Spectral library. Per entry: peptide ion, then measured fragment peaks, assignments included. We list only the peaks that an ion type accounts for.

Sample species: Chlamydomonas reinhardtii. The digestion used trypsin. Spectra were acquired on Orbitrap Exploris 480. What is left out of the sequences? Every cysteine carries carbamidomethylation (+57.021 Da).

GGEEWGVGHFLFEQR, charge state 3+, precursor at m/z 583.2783
159.077 7 = int(GE-CO) / 159.092 100 = immonium W / 167.093 10 = int(GH-CO) / 175.119 30 = y1 / 187.072 8 = int(GE) / 195.087 20 = int(GH) / 241.081 8 = int(EE-H2O) / 244.094 23 = b3 / 244.109 7 = int(WG) / 259.091 9 = int(EE) /
303.178 25 = y2 / 432.221 9 = y3 / 488.753 12 = y7^2 / 517.265 16 = y8^2 / 579.289 22 = y4 / 595.310 26 = y10^2 / 679.840 7 = y11-NH3^2 / 688.349 7 = y11^2 / 692.376 38 = y5 / 839.443 48 = y6 /
976.502 9 = y7 / 1033.521 23 = y8
Probability correct: 0.99

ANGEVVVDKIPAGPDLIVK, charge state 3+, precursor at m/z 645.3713
169.061 12 = b2-NH3 / 171.150 11 = int(VV-CO) / 186.088 20 = b2 / 187.072 6 = int(GE) / 199.144 10 = int(VV) / 226.119 11 = int(PAG) / 243.109 11 = b3 / 244.130 26 = int(DK) / 246.181 8 = y2 / 286.140 12 = int(GEV) /
301.115 6 = int(NGE) / 343.198 12 = int(VDK) / 354.141 6 = b4-H2O / 355.125 16 = b4-NH3 / 357.214 9 = int(DKI) / 372.151 8 = b4 / 385.209 8 = int(GEVV) / 438.199 6 = int(PAGPD) / 454.192 8 = b5-NH3 / 455.274 15 = y9^2 /
471.220 5 = b5 / 472.349 10 = y4 / 551.283 9 = int(PAGPDL) / 553.261 5 = b6-NH3 / 633.377 5 = y12^2 / 682.911 7 = y13^2 / 684.431 6 = y6 / 732.447 7 = y14^2 / 741.452 17 = y7 / 812.489 13 = y8 /
909.542 100 = y9 / 1022.626 15 = y10 / 1265.749 10 = y12
Probability correct: 0.99

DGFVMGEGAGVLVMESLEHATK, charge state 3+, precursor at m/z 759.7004
209.104 12 = int(HA) / 285.156 11 = int(GAGV) / 288.138 11 = int(VMG) / 292.130 11 = a3 / 320.124 100 = b3 / 419.194 18 = b4 / 456.257 22 = y4 / 585.304 12 = y5 / 785.419 20 = y7 / 864.434 11 = y17^2 /
897.422 12 = y8-NH3 / 914.458 31 = y8 / 929.961 22 = y18^2 / 1045.502 59 = y9 / 1144.568 55 = y10 / 1257.657 55 = y11 / 1413.750 19 = y13
Probability correct: 0.99